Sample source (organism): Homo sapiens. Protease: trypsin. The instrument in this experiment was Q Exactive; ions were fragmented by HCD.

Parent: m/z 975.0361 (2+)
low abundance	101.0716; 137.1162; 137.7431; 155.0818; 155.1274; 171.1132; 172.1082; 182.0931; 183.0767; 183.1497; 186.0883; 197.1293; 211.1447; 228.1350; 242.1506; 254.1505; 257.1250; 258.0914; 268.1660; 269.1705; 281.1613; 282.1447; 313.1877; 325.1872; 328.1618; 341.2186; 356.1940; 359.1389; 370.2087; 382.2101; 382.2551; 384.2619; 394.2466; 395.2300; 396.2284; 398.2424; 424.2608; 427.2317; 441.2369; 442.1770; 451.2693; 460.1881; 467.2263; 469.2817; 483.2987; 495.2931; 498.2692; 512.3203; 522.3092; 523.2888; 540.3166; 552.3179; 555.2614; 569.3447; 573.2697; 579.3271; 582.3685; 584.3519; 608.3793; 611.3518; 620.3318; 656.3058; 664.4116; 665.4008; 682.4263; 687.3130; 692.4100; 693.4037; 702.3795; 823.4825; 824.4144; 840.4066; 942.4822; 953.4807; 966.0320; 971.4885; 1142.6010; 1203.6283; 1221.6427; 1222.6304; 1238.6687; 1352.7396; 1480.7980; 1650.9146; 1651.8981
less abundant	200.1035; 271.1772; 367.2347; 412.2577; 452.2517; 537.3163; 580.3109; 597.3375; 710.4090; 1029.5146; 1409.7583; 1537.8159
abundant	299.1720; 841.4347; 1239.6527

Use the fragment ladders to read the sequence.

The precursor sits at m/z 975.0361 with charge 2+, so the neutral mass is 1948.058 Da.

y ions, from the C-terminus, starting at water plus a proton (19.018):
y1 155.1274: +136.1096 = K(+8.01)
y2 269.1705: +114.0431 = N
y3 382.2551: +113.0846 = L/I
y4 483.2987: +101.0436 = T
y5 584.3519: +101.0532 = T
y7 841.4347: +257.0828 = possibly C(+57.02) + P, or E + Q
y8 942.4822: +101.0475 = T
y9 1029.5146: +87.0324 = S
y10 1142.6010: +113.0864 = L/I
y11 1239.6527: +97.0517 = P
y12 1352.7396: +113.0869 = L/I
y13 1409.7583: +57.0187 = G
y14 1480.7980: +71.0397 = A
y15 1537.8159: +57.0179 = G
y16 1650.9146: +113.0987 = L/I
Remainder from the last y ion to MH+: 298.15 = a gap, not read here

b series, N-terminal end first, starting from the mass of a proton (1.007):
b2 200.1035: +199.0962 = possibly A + Q
b3 299.1720: +99.0685 = V
b4 412.2577: +113.0857 = L/I
b5 469.2817: +57.0240 = G
b6 540.3166: +71.0349 = A
b7 597.3375: +57.0209 = G

Sequence with mass gaps: <gap 199.0962>VLGAGLPLST<gap 257.0828>TTLNK(+8.01). Leu and Ile weigh the same, so both are written L.

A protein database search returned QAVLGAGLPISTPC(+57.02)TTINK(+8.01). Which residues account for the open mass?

The gap of 199.0962 is QA, calculated 199.096.
The gap of 257.0828 is PC(+57.02), calculated 257.083.
The whole peptide comes to 1948.054 Da, against 1948.058 measured.

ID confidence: 0.99
Ion assignments: {"y1": 155.1274, "y2": 269.1705, "y3": 382.2551, "y4": 483.2987, "y5": 584.3519, "y7": 841.4347, "y8": 942.4822, "y9": 1029.5146, "y10": 1142.6010, "y11": 1239.6527, "y11 2+": 620.3318, "y12": 1352.7396, "y13": 1409.7583, "y14": 1480.7980, "y15": 1537.8159, "y16": 1650.9146, "b2": 200.1035, "b3": 299.1720, "b4": 412.2577, "b5": 469.2817, "b6": 540.3166, "b7": 597.3375, "y1-H2O": 137.1162, "y7-NH3": 824.4144, "y11-H2O": 1221.6427, "y11-NH3": 1222.6304, "b2-H2O": 182.0931, "b2-NH3": 183.0767, "b3-H2O": 281.1613, "b3-NH3": 282.1447, "b4-H2O": 394.2466, "b4-NH3": 395.2300, "b5-H2O": 451.2693, "b5-NH3": 452.2517, "b6-H2O": 522.3092, "b6-NH3": 523.2888, "b7-H2O": 579.3271, "b7-NH3": 580.3109, "b8-H2O": 692.4100, "a1": 101.0716, "a2": 172.1082, "a3": 271.1772, "a4": 384.2619, "a6": 512.3203, "a7": 569.3447, "precursor-H2O 2+": 966.0320, "internal AV": 171.1132, "internal LP-CO": 183.1497, "internal GAG": 186.0883, "internal LP": 211.1447, "internal IN": 228.1350, "internal LGA": 242.1506, "internal PC(+57.02)": 258.0914, "internal GLP": 268.1660, "internal AVLG": 341.2186, "internal TPC(+57.02)": 359.1389, "internal TPC(+57.02)T": 460.1881, "internal PC(+57.02)TTI": 573.2697, "internal PISTPC(+57.02)": 656.3058, "internal PC(+57.02)TTIN": 687.3130}